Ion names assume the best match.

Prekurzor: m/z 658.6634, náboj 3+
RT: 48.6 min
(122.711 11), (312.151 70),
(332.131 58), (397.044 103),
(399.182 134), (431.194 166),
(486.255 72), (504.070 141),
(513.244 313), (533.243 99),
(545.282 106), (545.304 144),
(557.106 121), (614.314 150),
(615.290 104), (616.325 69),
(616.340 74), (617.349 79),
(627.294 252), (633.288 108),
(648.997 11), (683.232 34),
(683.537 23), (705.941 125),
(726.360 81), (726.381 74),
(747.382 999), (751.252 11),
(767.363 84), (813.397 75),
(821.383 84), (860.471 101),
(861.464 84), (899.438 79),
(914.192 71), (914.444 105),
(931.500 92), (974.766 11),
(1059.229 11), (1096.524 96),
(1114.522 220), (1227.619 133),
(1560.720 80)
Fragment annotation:
| m/z | ion |
|---|---|
| 747.382 | y6+ |
| 627.294 | b6+ |
| 1114.522 | b11+ |
| 545.304 | y4+ |
| 1227.619 | b12+ |
| 914.444 | b9+ |
| 860.471 | y7+ |
| 1096.524 | b11-H2O+ |
| 931.500 | y8+ |
| 726.360 | b7+ |
| 813.397 | b8+ |
| 616.340 | y5+ |
Leading candidate: PADLTEVSTEALMAEIQR
Match confidence: confident, 99%
PTMs: none | Formula: C83H140N22O31S | Theoretical neutral mass: 1972.9776 Da | Cleavages seen: 9 of 17 | From protein: adenylate kinase (CHLRE_12g557600v5, A0A2K3D5Q3) | Organism: Chlamydomonas reinhardtii | Observed mass: 1972.968 Da | Residues whose order the peaks leave open: P1-E6, E15-R18

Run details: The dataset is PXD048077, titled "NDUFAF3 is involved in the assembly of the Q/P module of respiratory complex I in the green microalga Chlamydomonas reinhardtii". Sample origin: Chlamydomonas reinhardtii. Conditions of this sample: material: purified mitochondria; extract: immunoprecipitation eluate. Protease used: trypsin. What were the spectra measured on? Q Exactive.